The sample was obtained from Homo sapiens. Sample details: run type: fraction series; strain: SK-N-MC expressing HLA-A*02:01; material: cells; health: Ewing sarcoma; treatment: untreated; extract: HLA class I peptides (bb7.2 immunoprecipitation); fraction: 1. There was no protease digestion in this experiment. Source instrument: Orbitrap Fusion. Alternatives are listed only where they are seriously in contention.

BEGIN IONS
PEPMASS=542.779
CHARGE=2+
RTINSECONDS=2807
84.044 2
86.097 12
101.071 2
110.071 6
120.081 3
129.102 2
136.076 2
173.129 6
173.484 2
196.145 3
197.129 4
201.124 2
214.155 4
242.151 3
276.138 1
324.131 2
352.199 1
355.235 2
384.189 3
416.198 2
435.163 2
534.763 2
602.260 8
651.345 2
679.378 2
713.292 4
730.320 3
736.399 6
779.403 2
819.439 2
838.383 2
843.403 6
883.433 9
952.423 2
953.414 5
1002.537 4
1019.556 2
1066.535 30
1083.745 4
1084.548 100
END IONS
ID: QLLQGEHM(ox)L
ID confidence: 99%
Modified residues: oxidation on M8
Calculated mass: 1083.5383 Da
Matched intensity: 62%
Bond coverage: 4 of 8
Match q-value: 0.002
Observed mass: 1083.543 Da
Peak annotations: imm E-H2O (84.04), imm L/I (86.10), a1 (101.07), imm H (110.07), a2 (214.16), b2 (242.15), GEH internal (324.13), y3-CH4SO (352.20), b3 (355.24), y3 (416.20), y5 (602.26), b6-H2O (651.35), y6-NH3 (713.29), y6 (730.32), y7-CH4SO (779.40), y7 (843.40), p (1084.55)
Probably co-isolated: SLM(ox)GPVVHEV (2+, m/z 542.28): b2 (201.12), y3 (384.19), y6 (679.38), y7 (736.40), y8 (883.43)